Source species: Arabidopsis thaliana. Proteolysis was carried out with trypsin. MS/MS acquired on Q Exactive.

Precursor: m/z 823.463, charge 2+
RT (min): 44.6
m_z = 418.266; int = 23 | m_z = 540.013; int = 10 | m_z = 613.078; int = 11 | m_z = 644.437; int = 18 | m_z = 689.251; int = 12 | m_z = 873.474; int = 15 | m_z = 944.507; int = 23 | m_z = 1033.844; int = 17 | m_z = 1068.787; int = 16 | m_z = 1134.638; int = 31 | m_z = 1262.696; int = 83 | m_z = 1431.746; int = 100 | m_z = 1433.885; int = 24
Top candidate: VNGIQFDEVLISLAK, 90%
Elemental formula: C75H124N18O23
Monoisotopic mass: 1644.9087 Da
Bonds covered: 4 of 14
Precursor neutral mass: 1644.911 Da
Labelled peaks: 1262.696 -> y11; 1134.638 -> y10; 418.266 -> y4; 644.437 -> y6